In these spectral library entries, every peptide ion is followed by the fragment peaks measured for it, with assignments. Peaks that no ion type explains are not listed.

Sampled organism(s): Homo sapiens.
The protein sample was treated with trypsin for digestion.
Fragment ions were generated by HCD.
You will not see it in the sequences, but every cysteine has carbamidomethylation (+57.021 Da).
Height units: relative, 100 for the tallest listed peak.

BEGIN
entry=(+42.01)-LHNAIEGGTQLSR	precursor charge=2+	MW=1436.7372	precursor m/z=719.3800
mz  abundance  Annotation
101.0715  10  immonium Q
102.0556  9  immonium E
110.0715  36  immonium H
128.1070  14  a1
173.1293  7  LS-CO internal
175.1189  23  y1
201.1246  6  LS internal
252.1101  9  HN internal
262.1514  6  y2
265.1679  6  a2
275.1489  38  b2-H2O
293.1600  20  b2
389.1920  20  b7²⁺
407.2072  7  b3
460.2303  18  b4-H2O
478.2438  9  b4
641.8278  17  y12²⁺
702.3576  12  b6-H2O
710.3790  8  precursor-H2O²⁺
710.8688  14  precursor-NH3²⁺
847.4250  42  y8
960.5114  33  y9
1031.5508  38  y10
1128.5546  11  y11-NH3
1145.5886  100  y11
END
Confidence: confident, 99%